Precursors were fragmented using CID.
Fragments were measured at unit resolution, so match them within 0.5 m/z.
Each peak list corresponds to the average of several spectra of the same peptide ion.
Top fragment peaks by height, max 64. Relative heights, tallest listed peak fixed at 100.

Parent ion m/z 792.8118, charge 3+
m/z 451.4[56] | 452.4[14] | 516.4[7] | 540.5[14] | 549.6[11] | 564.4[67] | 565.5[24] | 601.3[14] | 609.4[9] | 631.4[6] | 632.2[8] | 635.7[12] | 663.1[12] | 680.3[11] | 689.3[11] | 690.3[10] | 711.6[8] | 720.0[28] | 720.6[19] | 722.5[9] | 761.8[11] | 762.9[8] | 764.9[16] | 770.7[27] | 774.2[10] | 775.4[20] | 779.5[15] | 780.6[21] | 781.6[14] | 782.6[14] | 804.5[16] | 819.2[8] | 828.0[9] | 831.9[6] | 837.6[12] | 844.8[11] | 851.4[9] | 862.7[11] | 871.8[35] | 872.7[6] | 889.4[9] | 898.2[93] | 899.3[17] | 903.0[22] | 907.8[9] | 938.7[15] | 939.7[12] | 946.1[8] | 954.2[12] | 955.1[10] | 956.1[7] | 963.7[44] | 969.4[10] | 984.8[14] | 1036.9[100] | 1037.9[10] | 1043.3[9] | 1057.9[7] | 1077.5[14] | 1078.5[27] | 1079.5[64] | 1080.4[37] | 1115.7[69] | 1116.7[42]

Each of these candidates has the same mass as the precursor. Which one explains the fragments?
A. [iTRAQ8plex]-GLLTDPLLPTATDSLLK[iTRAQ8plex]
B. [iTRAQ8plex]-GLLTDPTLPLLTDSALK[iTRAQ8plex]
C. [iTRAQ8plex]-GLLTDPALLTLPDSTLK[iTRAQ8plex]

Candidate B, [iTRAQ8plex]-GLLTDPTLPLLTDSALK[iTRAQ8plex]. Tally of matched b and y ions: 6 for A, 11 for B and 6 for C.

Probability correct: 99%
Interpreted peaks: {"y1": 451.4, "y1 iso1": 452.4, "y2": 564.4, "y2 iso1": 565.5, "y9++": 631.4, "y3": 635.7, "b4": 689.3, "b11++": 720.0, "y4": 722.5, "b12++": 770.7, "b5": 804.5, "b13-H2O++": 819.2, "b13++": 828.0, "y5": 837.6, "y13++": 844.8, "b14-H2O++": 862.7, "b14++": 871.8, "b15-H2O++": 898.2, "y6": 938.7, "b16++": 963.7, "b8": 1115.7, "b8 iso1": 1116.7}